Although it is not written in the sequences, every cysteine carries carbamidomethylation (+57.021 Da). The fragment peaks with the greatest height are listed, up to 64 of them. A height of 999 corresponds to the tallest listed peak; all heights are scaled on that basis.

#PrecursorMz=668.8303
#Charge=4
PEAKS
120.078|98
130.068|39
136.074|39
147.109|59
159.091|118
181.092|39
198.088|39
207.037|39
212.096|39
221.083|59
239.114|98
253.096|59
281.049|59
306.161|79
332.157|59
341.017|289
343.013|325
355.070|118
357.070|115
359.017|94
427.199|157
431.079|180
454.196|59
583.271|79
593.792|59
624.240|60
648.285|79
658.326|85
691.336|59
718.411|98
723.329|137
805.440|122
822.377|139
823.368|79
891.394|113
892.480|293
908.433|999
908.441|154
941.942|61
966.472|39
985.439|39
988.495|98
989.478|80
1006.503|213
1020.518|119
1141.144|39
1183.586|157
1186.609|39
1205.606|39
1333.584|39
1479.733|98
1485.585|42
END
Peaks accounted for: 427.199: y3 +HDR; 908.433: y8; 941.942: y16++; 239.114: b2 +TH; 1006.503: b9; 1479.733: b13; 988.495: b17++; 891.394: y8-NH3; 989.478: y9-H2O; 593.792: b11-H2O++; 658.326: b12-NH3++; 1183.586: b21-NH3++; 120.078: imm F; 159.091: imm W
Matches:
  THLTHTVSEPTQFWVPNNGVHDR	90%
PTMs: none
Elemental formula: C118H174N36O36
Calculated monoisotopic mass: 2671.2891 Da
Share of listed intensity explained: 41%
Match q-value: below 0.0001

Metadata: The sample was obtained from Sus scrofa domesticus. The sample: material: spermatozoa. The enzyme used for digestion was trypsin. Acquisition was done on TripleTOF 5600.